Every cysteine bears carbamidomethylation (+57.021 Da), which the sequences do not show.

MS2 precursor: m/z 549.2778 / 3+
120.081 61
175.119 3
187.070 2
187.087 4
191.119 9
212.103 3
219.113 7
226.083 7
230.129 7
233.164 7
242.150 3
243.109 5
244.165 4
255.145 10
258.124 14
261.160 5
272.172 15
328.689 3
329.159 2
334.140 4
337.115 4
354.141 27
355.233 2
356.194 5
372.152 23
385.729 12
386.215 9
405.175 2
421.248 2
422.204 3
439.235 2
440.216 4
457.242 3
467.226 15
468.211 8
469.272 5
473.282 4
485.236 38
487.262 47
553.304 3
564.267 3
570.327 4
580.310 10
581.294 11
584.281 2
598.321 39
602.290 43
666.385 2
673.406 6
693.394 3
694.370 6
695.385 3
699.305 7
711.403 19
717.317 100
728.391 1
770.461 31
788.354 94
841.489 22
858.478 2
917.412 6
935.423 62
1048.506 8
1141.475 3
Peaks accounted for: 175.119 is y_1 | 272.172 is y_2 | 386.215 is y_3 | 487.262 is y_4 | 602.290 is y_5 | 717.317 is y_6 | 788.354 is y_7 | 935.423 is y_8 | 468.211 is y_8^2 | 1048.506 is y_9 | 581.294 is y_10^2 | 372.152 is b_3 | 485.236 is b_4 | 598.321 is b_5 | 711.403 is b_6 | 858.478 is b_7 | 255.145 is y_2-17 | 584.281 is y_5-18 | 699.305 is y_6-18 | 917.412 is y_8-18 | 226.083 is b_2-18 | 354.141 is b_3-18 | 467.226 is b_4-18 | 580.310 is b_5-18 | 693.394 is b_6-18 | 457.242 is a_4 | 570.327 is a_5 | 187.070 is AD internal | 191.119 is FA-28 internal | 212.103 is NP internal | 219.113 is FA internal | 233.164 is IF-28 internal | 242.150 is QL internal | 243.109 is NQ internal | 261.160 is IF internal | 334.140 is FAD internal | 355.233 is QLI internal | 356.194 is NQL internal | 120.081 is immonium F
Plausible peptides: {"ENQLIIFADDTNPR": "99%"}
Mods: none | Calculated mass: 1644.8107 Da | Error: +0.5 ppm | Explained intensity: 83% | Bond coverage: 11 of 13 | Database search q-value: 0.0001 | Order taken from the database: E1-Q3

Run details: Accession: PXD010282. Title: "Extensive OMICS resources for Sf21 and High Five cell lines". The study's record names Spodoptera frugiperda and Trichoplusia ni. Conditions of this sample: strain: High Five; material: cells; extract: tryptic peptides, high pH reversed-phase prefractionated; method: MaxQuant Andromeda peak list, HCD FTMS. Peptides were generated by digestion with trypsin. Fragment m/z values are singly charged equivalents where a charge could be assigned, and as recorded otherwise.